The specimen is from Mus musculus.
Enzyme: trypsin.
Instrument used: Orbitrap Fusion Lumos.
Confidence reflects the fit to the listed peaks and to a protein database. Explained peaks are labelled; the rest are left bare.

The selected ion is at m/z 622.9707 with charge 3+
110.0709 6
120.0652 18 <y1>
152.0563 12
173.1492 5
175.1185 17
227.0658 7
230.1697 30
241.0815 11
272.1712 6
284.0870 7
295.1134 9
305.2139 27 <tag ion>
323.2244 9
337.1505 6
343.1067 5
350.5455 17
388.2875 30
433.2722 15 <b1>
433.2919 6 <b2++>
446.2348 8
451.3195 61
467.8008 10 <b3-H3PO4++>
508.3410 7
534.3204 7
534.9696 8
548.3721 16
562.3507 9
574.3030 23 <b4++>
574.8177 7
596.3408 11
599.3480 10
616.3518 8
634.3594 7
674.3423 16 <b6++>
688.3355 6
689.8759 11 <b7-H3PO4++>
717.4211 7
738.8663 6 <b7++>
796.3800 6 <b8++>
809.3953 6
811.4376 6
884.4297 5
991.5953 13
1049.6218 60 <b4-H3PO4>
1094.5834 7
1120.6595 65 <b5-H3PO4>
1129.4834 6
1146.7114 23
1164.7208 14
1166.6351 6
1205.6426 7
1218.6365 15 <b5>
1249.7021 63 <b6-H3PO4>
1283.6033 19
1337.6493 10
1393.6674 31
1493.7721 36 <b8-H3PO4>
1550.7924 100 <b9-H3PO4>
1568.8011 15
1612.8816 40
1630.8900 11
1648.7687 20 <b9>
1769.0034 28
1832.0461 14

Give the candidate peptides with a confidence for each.
[+304.2071]-QK[+304.2071]S[+79.9663]DAEEDGVT, 0.99

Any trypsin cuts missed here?
missed=1; after K2.

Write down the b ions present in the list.
b1, b2, b4, b5, b6, b7, b8 and b9.

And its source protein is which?
Calnexin (Canx, P35564), residues 551 to 561.

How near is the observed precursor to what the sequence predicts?
m/z (calc) = 622.9708; error = -0.1 ppm.